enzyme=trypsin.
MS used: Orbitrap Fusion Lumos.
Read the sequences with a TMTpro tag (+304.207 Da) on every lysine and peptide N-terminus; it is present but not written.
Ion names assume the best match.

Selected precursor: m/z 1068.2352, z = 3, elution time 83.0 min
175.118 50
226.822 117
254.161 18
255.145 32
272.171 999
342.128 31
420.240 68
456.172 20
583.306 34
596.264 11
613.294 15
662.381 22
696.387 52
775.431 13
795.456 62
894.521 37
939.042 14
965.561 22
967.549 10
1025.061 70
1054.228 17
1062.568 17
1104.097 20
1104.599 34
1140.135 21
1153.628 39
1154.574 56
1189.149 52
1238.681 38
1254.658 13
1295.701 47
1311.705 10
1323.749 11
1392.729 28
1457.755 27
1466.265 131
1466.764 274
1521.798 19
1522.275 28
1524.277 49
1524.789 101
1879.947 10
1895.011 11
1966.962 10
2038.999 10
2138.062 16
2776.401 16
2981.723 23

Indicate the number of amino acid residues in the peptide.
The peptide is 27 residues long.

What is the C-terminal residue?
Arginine, i.e. R.

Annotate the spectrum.
175.12 y1, 272.17 y2, 613.29 y5, 1154.57 y11, 1879.95 y18, 420.24 b1, 583.31 b2, 696.39 b3, 795.46 b4, 894.52 b5, 965.56 b6, 1323.75 b9, 662.38 b9(2+), 775.43 b11(2+), 939.04 b14(2+), 967.55 b15(2+), 1025.06 b16(2+), 1104.10 b18(2+), 1153.63 b19(2+), 1189.15 b20(2+), 1238.68 b21(2+), 1295.70 b22(2+), 1466.27 b25(2+), 254.16 y2-H2O, 255.15 y2-NH3, 596.26 y5-NH3, 1457.76 b25-NH3(2+), 1062.57 precursor-NH3(3+), 342.13 internal PED, 456.17 internal NPED, 1104.60 b18(2+) isotope, 1466.76 b25(2+) isotope

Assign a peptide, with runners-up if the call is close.
DYLVVATTRPETLLGDTGVAVNPEDPR
ID confidence: very high, 99%
Competing matches: n/a

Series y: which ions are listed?
y1, y2, y5, y11 and y18.